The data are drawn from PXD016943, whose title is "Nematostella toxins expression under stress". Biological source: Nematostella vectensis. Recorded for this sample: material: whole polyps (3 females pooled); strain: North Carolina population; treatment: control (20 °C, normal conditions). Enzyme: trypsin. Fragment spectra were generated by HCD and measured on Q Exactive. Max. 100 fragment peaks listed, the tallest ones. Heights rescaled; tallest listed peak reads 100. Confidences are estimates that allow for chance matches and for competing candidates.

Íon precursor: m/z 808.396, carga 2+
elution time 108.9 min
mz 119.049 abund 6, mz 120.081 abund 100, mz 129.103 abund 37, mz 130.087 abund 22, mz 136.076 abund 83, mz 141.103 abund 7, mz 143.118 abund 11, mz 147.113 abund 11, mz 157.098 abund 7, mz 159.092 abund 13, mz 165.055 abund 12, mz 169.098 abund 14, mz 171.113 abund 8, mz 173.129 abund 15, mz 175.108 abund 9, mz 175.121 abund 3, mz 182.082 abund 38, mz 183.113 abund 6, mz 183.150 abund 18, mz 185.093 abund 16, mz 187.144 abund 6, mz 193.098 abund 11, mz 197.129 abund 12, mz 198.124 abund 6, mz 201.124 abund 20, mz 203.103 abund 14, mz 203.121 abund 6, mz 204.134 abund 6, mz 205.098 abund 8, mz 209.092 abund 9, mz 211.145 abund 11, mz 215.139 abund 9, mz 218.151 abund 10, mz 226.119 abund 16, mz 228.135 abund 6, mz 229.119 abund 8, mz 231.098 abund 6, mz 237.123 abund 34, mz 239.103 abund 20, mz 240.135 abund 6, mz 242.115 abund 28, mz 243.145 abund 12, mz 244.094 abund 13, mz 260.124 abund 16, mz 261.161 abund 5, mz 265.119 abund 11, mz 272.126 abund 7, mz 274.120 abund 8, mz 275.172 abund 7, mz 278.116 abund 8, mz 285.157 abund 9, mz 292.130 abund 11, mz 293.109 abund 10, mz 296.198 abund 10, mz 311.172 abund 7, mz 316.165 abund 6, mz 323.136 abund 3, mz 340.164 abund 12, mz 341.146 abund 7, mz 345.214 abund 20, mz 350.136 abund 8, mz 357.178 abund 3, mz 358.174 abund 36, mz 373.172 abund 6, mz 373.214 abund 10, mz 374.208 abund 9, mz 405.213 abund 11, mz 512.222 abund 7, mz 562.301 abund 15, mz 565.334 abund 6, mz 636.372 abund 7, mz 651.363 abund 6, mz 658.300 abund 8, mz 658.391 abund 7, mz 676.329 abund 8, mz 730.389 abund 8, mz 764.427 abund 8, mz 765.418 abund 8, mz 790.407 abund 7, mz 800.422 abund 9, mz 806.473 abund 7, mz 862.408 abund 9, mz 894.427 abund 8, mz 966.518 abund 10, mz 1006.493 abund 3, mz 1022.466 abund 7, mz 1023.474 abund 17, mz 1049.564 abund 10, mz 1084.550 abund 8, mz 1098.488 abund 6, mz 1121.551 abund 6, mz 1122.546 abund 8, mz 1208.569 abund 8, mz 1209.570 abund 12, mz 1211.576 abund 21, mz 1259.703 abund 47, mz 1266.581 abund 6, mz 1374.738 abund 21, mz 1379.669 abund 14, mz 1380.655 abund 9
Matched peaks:
237.123  y2 +FA
405.213  y4 +PA
966.518  y9
201.124  b2 +LS
373.172  b4 +GD
1211.576  b11
1379.669  b13 +PA
183.113  b2-H2O
240.135  b3-H2O
173.129  a2
316.165  internal-PAF
562.301  internal-PLHVD
120.081  imm(F)
136.076  imm(Y)
Putative peptide: LSGDYNPLHVDPAFA, toss-up, 45%